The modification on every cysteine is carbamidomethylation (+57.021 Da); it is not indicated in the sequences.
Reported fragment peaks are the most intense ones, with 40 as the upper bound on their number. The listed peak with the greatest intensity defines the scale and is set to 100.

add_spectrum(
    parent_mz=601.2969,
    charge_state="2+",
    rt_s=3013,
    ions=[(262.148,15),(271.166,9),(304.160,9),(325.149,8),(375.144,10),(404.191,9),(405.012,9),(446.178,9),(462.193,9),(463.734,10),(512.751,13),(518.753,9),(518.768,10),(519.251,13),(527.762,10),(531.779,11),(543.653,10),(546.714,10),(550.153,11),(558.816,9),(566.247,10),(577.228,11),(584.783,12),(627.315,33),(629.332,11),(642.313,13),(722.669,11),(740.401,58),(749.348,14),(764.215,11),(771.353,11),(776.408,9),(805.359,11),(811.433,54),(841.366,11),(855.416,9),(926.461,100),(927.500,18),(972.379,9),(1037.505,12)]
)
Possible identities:
  FQDAIEHVSR (firm)
Modifications: none
Molecular formula: C52H80N16O17
Theoretical neutral mass: 1200.5887 Da
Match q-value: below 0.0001
Neutral mass: 1200.579 Da
Stretches of unproven order: E6-V8, S9-R10
Identified fragments: 262.148 y2 | 462.193 b4 | 463.734 y8^2+ | 518.753 y9-H2O^2+ | 519.251 y9-NH3^2+ | 527.762 y9^2+ | 627.315 y5 | 740.401 y6 | 811.433 y7 | 926.461 y8

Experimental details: Recorded for this sample: organism: Macaca fascicularis; material: sperm. Proteins were subjected to digestion with trypsin. Measured on timsTOF Pro.